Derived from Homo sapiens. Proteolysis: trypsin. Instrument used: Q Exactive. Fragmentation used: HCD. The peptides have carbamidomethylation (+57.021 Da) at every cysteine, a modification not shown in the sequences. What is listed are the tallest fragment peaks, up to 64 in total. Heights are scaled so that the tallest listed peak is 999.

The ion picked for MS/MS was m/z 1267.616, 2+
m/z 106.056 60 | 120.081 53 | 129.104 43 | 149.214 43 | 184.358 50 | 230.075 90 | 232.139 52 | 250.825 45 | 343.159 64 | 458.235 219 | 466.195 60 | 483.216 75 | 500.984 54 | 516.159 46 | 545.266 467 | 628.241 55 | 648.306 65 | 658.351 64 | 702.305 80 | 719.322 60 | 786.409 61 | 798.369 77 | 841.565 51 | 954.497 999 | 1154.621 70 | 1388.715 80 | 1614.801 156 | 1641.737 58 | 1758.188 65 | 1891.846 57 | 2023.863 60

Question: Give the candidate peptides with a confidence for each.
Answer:
1. DNLSAFASNPEFSSIPAQISPEGR, 0.99

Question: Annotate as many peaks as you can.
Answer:
  232.139 y(2)
  458.235 y(4)
  545.266 y(5)
  658.351 y(6)
  786.409 y(7)
  954.497 y(9)
  1154.621 y(11)
  1388.715 y(13)
  1614.801 y(15)
  230.075 b(2)
  343.159 b(3)
  648.306 b(6)
  483.216 b(5)-H2O
  702.305 b(7)-NH3
  120.081 immonium F

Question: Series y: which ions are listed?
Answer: y2, y4, y5, y6, y7, y9, y11, y13 and y15.